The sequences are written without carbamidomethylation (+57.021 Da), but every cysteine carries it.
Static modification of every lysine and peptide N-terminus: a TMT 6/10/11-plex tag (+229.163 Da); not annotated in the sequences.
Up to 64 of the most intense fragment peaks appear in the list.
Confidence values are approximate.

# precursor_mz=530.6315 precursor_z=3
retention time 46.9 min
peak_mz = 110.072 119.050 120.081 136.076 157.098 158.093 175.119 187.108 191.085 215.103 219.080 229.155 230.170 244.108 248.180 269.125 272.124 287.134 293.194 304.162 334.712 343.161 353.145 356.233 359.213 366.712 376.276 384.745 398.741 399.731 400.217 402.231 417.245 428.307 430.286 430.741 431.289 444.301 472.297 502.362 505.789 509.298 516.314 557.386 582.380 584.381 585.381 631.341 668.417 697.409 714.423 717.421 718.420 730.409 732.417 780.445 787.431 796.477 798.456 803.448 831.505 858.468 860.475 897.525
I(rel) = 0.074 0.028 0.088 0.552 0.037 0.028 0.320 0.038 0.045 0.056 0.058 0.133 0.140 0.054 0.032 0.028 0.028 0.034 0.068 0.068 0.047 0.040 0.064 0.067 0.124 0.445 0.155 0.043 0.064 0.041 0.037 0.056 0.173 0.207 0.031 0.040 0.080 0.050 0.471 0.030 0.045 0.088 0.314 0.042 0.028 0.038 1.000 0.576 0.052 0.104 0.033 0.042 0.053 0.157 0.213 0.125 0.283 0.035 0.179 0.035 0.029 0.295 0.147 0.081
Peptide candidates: {"ELLM[+15.9949]AGVDVLER": "99%"}
PTMs: oxidation on M4
Formula: C66[13C]4H121N16[15N]O22S
Calculated mass: 1588.8697 Da
Explained intensity: 61%
Backbone bonds with an ion: 11 of 11
Protein: SufD family Fe-S cluster assembly protein (DQK91_11755, A0A6P1ZIQ2)
Measured neutral mass: 1588.873 Da
Interpreted peaks: {"GV internal": 157.098, "y1-NH3": 158.093, "y1": 175.119, "VD-CO internal": 187.108, "M[+15.9949]A-CO internal": 191.085, "VD internal": 215.103, "M[+15.9949]A internal": 219.080, "whole tag": 230.170, "GVD internal": 272.124, "y2-NH3": 287.134, "y2": 304.162, "AGVD internal": 343.161, "b1": 359.213, "y3-NH3": 400.217, "y3": 417.245, "a2": 444.301, "b2": 472.297, "precursor-CH4SO^3+": 509.298, "y4": 516.314, "a3": 557.386, "b3": 585.381, "y5": 631.341, "b4-CH4SO": 668.417, "y6": 730.409, "b4": 732.417, "y7": 787.431, "b6-CH4SO": 796.477, "b5": 803.448, "y8": 858.468, "b6": 860.475}

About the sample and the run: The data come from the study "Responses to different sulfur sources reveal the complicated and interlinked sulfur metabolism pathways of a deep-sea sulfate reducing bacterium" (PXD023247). The sample is from Oceanidesulfovibrio marinus. Protein digestion was performed with trypsin. Tandem mass spectra were obtained on Q Exactive Plus by means of HCD fragmentation.